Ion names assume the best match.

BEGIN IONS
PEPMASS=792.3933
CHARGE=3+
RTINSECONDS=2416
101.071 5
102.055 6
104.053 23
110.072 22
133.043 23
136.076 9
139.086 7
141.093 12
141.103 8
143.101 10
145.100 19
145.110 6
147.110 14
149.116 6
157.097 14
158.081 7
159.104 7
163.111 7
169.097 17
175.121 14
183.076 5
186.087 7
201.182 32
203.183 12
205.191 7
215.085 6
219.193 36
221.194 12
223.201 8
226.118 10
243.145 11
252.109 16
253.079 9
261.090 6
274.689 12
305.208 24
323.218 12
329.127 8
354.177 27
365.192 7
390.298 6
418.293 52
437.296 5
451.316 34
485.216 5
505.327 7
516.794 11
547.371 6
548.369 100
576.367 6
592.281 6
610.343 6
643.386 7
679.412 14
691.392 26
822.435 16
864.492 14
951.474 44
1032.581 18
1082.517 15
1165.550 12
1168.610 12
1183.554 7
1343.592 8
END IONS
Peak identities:
451.316: y1
548.369: y2
274.689: y2^2+
679.412: y3
864.492: y5
1032.581: y7
516.794: y7^2+
418.293: b1
505.327: b2
576.367: b3
691.392: b4
822.435: b5
951.474: b6
1082.517: b7
1183.554: b8
1343.592: b9
1165.550: b8-H2O
390.298: a1
141.103: internal PA-CO
169.097: internal PA
186.087: internal GQ
226.118: internal PAG
261.090: internal ME
329.127: internal C(+57.02)PA
354.177: internal PAGQ
485.216: internal PAGQM
101.071: immonium Q
102.055: immonium E
104.053: immonium M
133.043: immonium C(cam)
First choice: (+304.21)-ISADMEMTC(+57.02)PAGQMPK(+304.21), very high
Modified residues: an iTRAQ 8-plex tag on the N-terminus, carbamidomethylation on C9 and an iTRAQ 8-plex tag on K16
Theoretical neutral mass: 2374.1615 Da
Order taken from the database: P10-A11, G12-Q13

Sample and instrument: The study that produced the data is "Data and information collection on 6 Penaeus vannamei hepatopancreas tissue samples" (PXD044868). The origin of the sample is Penaeus vannamei. Recorded for this sample: material: hepatopancreas; treatment: white spot syndrome virus infection; time: 12 h post infection. The digestion used trypsin. MS used: Q Exactive HF.